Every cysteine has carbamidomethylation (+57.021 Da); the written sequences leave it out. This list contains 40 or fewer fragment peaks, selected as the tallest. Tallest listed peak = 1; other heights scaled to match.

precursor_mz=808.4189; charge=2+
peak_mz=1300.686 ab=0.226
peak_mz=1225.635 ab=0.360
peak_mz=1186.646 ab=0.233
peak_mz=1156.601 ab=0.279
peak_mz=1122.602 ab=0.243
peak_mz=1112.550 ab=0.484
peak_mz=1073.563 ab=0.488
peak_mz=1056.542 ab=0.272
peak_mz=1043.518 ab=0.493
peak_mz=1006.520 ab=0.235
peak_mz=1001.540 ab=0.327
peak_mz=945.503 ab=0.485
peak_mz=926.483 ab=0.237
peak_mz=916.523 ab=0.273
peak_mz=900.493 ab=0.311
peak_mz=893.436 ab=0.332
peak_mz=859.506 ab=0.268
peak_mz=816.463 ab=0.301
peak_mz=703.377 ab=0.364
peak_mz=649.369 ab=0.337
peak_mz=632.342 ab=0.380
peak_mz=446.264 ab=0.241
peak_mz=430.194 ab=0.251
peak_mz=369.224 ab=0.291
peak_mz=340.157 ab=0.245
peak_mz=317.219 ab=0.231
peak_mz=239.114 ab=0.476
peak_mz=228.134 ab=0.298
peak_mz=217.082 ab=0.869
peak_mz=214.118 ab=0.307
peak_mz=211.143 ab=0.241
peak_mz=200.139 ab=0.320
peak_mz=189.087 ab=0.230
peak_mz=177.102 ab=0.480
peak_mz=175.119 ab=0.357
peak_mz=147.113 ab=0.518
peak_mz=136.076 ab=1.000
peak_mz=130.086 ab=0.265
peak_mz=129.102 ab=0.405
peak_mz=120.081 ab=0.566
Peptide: TDVNLQELAWEAVK, 99%
Modified residues: none
Chemical formula: C72H114N18O24
Calculated mass: 1614.8253 Da
Matched intensity: 40%
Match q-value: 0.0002
Neutral mass: 1614.823 Da
Stretches of unproven order: T1-D2, A12-V13
Ions assigned:
peak_mz=1300.686 ab=0.226 ann=y11
peak_mz=1225.635 ab=0.360 ann=?
peak_mz=1186.646 ab=0.233 ann=y10
peak_mz=1156.601 ab=0.279 ann=?
peak_mz=1122.602 ab=0.243 ann=?
peak_mz=1112.550 ab=0.484 ann=?
peak_mz=1073.563 ab=0.488 ann=y9
peak_mz=1056.542 ab=0.272 ann=y9-NH3
peak_mz=1043.518 ab=0.493 ann=?
peak_mz=1006.520 ab=0.235 ann=?
peak_mz=1001.540 ab=0.327 ann=?
peak_mz=945.503 ab=0.485 ann=y8
peak_mz=926.483 ab=0.237 ann=?
peak_mz=916.523 ab=0.273 ann=?
peak_mz=900.493 ab=0.311 ann=?
peak_mz=893.436 ab=0.332 ann=?
peak_mz=859.506 ab=0.268 ann=?
peak_mz=816.463 ab=0.301 ann=y7
peak_mz=703.377 ab=0.364 ann=y6
peak_mz=649.369 ab=0.337 ann=?
peak_mz=632.342 ab=0.380 ann=y5
peak_mz=446.264 ab=0.241 ann=y4
peak_mz=430.194 ab=0.251 ann=b4
peak_mz=369.224 ab=0.291 ann=?
peak_mz=340.157 ab=0.245 ann=?
peak_mz=317.219 ab=0.231 ann=y3
peak_mz=239.114 ab=0.476 ann=?
peak_mz=228.134 ab=0.298 ann=?
peak_mz=217.082 ab=0.869 ann=b2
peak_mz=214.118 ab=0.307 ann=?
peak_mz=211.143 ab=0.241 ann=?
peak_mz=200.139 ab=0.320 ann=?
peak_mz=189.087 ab=0.230 ann=a2
peak_mz=177.102 ab=0.480 ann=?
peak_mz=175.119 ab=0.357 ann=?
peak_mz=147.113 ab=0.518 ann=y1
peak_mz=136.076 ab=1.000 ann=?
peak_mz=130.086 ab=0.265 ann=y1-NH3
peak_mz=129.102 ab=0.405 ann=y1-H2O
peak_mz=120.081 ab=0.566 ann=?

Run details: Digestion enzyme: trypsin. The instrument was Orbitrap Exploris 480, and the fragmentation method was HCD.